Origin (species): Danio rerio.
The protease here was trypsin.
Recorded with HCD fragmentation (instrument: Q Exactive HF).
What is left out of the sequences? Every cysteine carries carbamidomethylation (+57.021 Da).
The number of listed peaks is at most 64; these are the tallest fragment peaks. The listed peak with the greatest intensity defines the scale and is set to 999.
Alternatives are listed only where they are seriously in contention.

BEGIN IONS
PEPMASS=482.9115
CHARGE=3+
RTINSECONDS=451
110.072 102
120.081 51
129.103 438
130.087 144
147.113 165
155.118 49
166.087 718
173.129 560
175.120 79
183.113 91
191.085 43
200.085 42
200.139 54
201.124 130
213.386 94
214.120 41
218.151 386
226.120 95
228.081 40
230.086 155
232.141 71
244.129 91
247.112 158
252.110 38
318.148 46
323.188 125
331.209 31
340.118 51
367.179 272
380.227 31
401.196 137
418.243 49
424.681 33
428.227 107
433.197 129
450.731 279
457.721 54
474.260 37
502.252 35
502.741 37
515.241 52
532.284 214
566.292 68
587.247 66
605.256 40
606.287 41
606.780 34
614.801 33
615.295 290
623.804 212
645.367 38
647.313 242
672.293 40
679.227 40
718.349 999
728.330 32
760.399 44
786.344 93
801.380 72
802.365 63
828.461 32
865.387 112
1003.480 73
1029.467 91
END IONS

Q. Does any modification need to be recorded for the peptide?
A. No reportable modification.

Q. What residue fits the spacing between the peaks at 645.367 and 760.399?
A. The residue mass of aspartate (D) is 115.027, which matches the gap of 115.032.

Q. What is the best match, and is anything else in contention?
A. SLDKNEDGRVDAK
Est. probability: 0.99

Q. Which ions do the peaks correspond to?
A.
- y1-H2O, 129.103
- y1-NH3, 130.087
- y1, 147.113
- a2, 173.129
- b2-H2O, 183.113
- y2-H2O, 200.139
- b2, 201.124
- y2, 218.151
- y6^2, 323.188
- internal DGRV, 428.227
- y9^2, 502.252
- y10^2, 566.292
- b11-H2O^2, 606.287
- b11-NH3^2, 606.780
- y11-H2O^2, 614.801
- b11^2, 615.295
- y11^2, 623.804
- y6, 645.367
- y7, 760.399
- b7, 802.365
- y9, 1003.480

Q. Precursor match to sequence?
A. Error in ppm: +1.1 (calculated m/z 482.9110).

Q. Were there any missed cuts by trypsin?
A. Count: 2. Location: after K4 and R9.

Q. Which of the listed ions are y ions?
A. y1, y2, y6, y7, y9, y10 and y11.

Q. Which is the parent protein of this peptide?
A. Mitochondrial adenyl nucleotide antiporter SLC25A24 (slc25a24, Q66L49), residues 98 to 110.